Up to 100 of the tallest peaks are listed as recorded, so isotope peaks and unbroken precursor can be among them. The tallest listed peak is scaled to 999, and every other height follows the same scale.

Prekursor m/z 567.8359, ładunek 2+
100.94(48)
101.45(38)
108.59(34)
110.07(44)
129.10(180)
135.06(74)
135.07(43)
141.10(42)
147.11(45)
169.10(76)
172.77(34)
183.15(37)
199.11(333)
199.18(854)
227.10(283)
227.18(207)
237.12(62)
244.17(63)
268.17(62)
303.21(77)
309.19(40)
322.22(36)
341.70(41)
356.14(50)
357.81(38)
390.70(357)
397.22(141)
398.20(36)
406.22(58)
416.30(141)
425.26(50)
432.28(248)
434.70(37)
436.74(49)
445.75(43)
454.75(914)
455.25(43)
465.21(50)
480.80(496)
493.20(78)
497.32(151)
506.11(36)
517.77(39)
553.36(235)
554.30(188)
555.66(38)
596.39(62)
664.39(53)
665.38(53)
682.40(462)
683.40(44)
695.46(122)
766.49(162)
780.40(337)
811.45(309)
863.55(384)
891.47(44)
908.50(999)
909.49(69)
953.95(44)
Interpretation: LLPEEHLRK
Match confidence: 99%
Other contenders: n/a
Mods: none; Formula: C51H87N15O14; Intensity explained: 62%; Backbone bonds with an ion: 7 of 8; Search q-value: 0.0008; From protein: Beta-1,4 N-acetylgalactosaminyltransferase 2 (B4galnt2, Q09199); Taxon: Mus musculus; Order not fixed by the main ion series: none
Fragment annotation:
y1 147.11
y2 303.21
y3 416.30
y4 553.36
y5 682.40
y5++ 341.70
y6 811.45
y6++ 406.22
y7 908.50
y7++ 454.75
b2 227.18
y1-H2O 129.10
y5-H2O 664.39
y5-NH3 665.38
y6-H2O++ 397.22
y7-NH3 891.47
y7-H2O++ 445.75
a2 199.18
internal PE-CO 199.11
internal PE 227.10
internal PEE 356.14
internal PEEH 493.20
imm. H 110.07
y7++ isotope 455.25
y5 isotope 683.40
y7 isotope 909.49

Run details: The material is from Mus musculus. Recorded for this sample: fraction: SAX fraction pH 11. Peptides were generated by digestion with trypsin. Acquired with HCD fragmentation.